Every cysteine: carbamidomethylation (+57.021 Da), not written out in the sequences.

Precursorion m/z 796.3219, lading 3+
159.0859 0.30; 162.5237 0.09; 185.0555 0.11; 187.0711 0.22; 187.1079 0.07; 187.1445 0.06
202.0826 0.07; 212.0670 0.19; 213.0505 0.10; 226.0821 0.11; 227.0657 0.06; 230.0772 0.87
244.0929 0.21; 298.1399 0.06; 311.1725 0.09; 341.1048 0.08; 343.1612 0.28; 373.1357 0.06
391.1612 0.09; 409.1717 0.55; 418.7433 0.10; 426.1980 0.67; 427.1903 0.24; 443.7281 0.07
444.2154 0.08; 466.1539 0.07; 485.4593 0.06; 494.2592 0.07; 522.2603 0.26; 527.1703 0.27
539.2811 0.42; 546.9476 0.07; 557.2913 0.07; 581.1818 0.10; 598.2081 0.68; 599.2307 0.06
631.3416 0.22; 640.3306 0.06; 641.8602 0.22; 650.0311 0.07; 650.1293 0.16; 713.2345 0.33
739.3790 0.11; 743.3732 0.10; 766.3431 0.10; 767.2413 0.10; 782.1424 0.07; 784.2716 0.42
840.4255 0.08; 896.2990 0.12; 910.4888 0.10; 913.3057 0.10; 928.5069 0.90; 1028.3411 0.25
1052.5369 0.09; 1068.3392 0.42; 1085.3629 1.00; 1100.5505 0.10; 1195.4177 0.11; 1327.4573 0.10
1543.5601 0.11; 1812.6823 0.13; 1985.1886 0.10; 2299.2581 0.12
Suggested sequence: DNLTLWTSENQGDEADAGEGEN, carrying a sodium ion in place of a proton (+21.982 Da) at an undetermined site
How sure: 0.90
Runners-up: none
Protein: 14-3-3 protein beta/alpha-A (LOC113050233, A0A6P6K944)
Peaks accounted for:
y(3): 341.1048
y(5): 527.1703
y(6): 598.2081
y(7): 713.2345
y(8): 784.2716
y(9): 913.3057
y(10): 1028.3411
y(11): 1085.3629
y(13): 1327.4573
b(2): 230.0772
b(3): 343.1612
b(5): 557.2913
b(6): 743.3732
y(6)-NH3: 581.1818
y(8)-NH3: 767.2413
y(11)-NH3: 1068.3392
y(12)-H2O: 1195.4177
b(2)-H2O: 212.0670
b(2)-NH3: 213.0505
b(4)-H2O: 426.1980
b(5)-H2O: 539.2811
a(2): 202.0826
internal-AD: 187.0711
internal-EN-H2O: 226.0821
internal-EN: 244.0929
internal-GDEA: 373.1357

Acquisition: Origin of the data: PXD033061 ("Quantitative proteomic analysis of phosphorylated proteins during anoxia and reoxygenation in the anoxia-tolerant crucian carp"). Species sampled: Carassius carassius. Recorded for this sample: material: brain; extract: phosphopeptides (TiO2 enrichment). Digestion protease: trypsin. Acquired on Q Exactive.